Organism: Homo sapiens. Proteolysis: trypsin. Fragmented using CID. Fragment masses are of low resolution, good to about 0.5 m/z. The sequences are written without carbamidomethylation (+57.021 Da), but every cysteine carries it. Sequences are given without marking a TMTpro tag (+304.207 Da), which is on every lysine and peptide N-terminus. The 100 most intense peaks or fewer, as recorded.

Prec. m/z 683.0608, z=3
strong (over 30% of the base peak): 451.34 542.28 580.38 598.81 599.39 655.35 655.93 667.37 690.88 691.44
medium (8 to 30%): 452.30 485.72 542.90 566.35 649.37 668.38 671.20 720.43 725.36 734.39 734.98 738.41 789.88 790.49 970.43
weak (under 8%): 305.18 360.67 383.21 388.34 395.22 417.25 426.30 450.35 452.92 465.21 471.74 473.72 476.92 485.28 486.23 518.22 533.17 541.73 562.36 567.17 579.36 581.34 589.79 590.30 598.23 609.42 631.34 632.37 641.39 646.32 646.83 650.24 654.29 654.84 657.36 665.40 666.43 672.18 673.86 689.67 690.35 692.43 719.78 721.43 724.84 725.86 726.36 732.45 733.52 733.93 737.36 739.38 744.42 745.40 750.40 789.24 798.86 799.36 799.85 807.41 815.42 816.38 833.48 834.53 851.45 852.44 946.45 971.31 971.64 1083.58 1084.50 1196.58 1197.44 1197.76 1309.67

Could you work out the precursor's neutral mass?
2046.161 Da, obtained as 3 × (m/z − 1.00728).

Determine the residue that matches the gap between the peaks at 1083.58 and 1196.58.
The gap equals 113.00 and corresponds to leucine or isoleucine (L/I), which has a residue mass of 113.08.

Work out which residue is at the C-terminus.
Residue: lysine (K).

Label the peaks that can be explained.
451.34 y(1), 485.72 b(6)^2, 542.28 b(7)^2, 562.36 y(2)-18, 566.35 b(2), 567.17 b(2) 13C, 580.38 y(2), 581.34 y(2) 13C, 598.81 b(8)^2, 649.37 y(9)^2 or y(3)-18, 655.35 b(9)^2, 667.37 y(3), 668.38 y(3) 13C, 690.88 b(10)^2, 720.43 y(4)-18, 725.36 b(11)-18^2, 734.39 b(11)^2, 738.41 y(4), 739.38 y(4) 13C, 807.41 b(5), 833.48 y(5)-18, 834.53 y(5)-18 13C, 851.45 y(5), 852.44 y(5) 13C, 970.43 b(6), 971.31 b(6) 13C, 1083.58 b(7), 1084.50 b(7) 13C, 1196.58 b(8), 1197.44 b(8) 13C

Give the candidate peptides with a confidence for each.
- FNPSGYLLLASEK, very strong

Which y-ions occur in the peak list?
y1, y2, y3, y4 and y5.